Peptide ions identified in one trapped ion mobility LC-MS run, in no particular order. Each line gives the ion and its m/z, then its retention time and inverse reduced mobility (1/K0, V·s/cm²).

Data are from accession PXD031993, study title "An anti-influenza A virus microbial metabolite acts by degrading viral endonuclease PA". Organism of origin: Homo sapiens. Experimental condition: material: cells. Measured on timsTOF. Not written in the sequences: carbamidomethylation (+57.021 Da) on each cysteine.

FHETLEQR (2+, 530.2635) RT 10.9 min; 1/K0 = 0.875
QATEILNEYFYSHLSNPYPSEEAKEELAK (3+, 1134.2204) RT 66.6 min; 1/K0 = 1.179
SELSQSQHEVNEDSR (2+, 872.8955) RT 9.2 min; 1/K0 = 1.093
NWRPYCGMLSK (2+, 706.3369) RT 36.1 min; 1/K0 = 0.988
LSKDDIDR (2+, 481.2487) RT 8.7 min; 1/K0 = 0.831
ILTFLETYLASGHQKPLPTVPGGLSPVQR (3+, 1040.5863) RT 78.6 min; 1/K0 = 1.148
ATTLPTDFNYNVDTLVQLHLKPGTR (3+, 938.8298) RT 72.4 min; 1/K0 = 1.010
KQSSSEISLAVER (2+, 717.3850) RT 24.4 min; 1/K0 = 1.003
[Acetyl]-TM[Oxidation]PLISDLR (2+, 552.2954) RT 43.4 min; 1/K0 = 0.881
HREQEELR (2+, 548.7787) RT 6.5 min; 1/K0 = 0.895
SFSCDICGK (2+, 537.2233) RT 20.9 min; 1/K0 = 0.871
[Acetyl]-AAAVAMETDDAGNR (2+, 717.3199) RT 40.4 min; 1/K0 = 1.025
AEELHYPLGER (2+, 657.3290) RT 29.3 min; 1/K0 = 0.947
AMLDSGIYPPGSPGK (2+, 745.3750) RT 45.2 min; 1/K0 = 1.027
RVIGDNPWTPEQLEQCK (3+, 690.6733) RT 45.5 min; 1/K0 = 0.870
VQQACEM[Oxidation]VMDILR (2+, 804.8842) RT 57.4 min; 1/K0 = 1.059
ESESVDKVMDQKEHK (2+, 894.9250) RT 9.0 min; 1/K0 = 1.103
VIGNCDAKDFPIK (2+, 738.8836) RT 32.4 min; 1/K0 = 1.069
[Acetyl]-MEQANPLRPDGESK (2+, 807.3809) RT 34.7 min; 1/K0 = 1.047
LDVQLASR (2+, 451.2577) RT 28.3 min; 1/K0 = 0.810
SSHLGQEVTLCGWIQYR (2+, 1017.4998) RT 60.0 min; 1/K0 = 1.186
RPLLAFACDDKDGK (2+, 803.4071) RT 30.5 min; 1/K0 = 1.057
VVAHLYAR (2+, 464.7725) RT 13.6 min; 1/K0 = 0.854
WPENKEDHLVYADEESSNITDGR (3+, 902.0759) RT 37.3 min; 1/K0 = 0.980
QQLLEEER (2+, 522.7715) RT 18.5 min; 1/K0 = 0.890
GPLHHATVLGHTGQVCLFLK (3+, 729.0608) RT 42.4 min; 1/K0 = 0.935
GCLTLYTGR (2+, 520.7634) RT 33.2 min; 1/K0 = 0.867
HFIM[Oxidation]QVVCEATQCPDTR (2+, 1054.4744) RT 42.2 min; 1/K0 = 1.187
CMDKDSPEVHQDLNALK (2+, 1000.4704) RT 25.2 min; 1/K0 = 1.168
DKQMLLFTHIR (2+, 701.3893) RT 44.0 min; 1/K0 = 1.033
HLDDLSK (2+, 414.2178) RT 8.5 min; 1/K0 = 0.835
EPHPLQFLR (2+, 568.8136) RT 41.9 min; 1/K0 = 0.893
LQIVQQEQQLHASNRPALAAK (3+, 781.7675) RT 30.9 min; 1/K0 = 1.019
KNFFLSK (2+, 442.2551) RT 25.0 min; 1/K0 = 0.787
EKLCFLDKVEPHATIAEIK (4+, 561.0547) RT 49.8 min; 1/K0 = 0.897
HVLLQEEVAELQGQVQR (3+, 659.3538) RT 57.0 min; 1/K0 = 0.966
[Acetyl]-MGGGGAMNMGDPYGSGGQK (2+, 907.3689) RT 30.8 min; 1/K0 = 1.084
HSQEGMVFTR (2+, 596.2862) RT 18.5 min; 1/K0 = 0.923
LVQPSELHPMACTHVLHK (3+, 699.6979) RT 30.8 min; 1/K0 = 0.927
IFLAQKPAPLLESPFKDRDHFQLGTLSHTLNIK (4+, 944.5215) RT 68.0 min; 1/K0 = 1.176
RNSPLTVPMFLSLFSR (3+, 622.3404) RT 86.4 min; 1/K0 = 0.935
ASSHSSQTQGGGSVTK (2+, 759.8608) RT 6.1 min; 1/K0 = 0.992
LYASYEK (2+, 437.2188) RT 14.5 min; 1/K0 = 0.800
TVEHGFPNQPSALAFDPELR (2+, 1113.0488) RT 59.6 min; 1/K0 = 1.234
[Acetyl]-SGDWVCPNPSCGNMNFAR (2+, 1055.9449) RT 57.0 min; 1/K0 = 1.195
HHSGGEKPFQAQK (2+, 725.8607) RT 6.5 min; 1/K0 = 1.001
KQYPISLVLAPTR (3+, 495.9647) RT 53.2 min; 1/K0 = 0.867
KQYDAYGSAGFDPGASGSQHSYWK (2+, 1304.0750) RT 37.1 min; 1/K0 = 1.293
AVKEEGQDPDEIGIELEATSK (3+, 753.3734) RT 44.4 min; 1/K0 = 0.927
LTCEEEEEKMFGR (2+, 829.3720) RT 31.7 min; 1/K0 = 1.079
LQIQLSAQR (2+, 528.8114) RT 34.7 min; 1/K0 = 0.858
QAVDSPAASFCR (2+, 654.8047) RT 27.1 min; 1/K0 = 0.922
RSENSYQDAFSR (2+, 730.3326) RT 17.5 min; 1/K0 = 0.998
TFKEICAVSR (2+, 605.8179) RT 20.7 min; 1/K0 = 0.917
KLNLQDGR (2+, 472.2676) RT 9.5 min; 1/K0 = 0.799
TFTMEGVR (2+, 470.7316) RT 30.4 min; 1/K0 = 0.852
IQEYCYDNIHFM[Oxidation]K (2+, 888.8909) RT 38.0 min; 1/K0 = 1.126
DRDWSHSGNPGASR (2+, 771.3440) RT 8.0 min; 1/K0 = 0.985
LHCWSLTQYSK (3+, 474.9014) RT 34.9 min; 1/K0 = 0.757
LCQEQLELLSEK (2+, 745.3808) RT 48.1 min; 1/K0 = 1.042
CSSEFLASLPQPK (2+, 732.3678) RT 53.8 min; 1/K0 = 1.003
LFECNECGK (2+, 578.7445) RT 16.4 min; 1/K0 = 0.890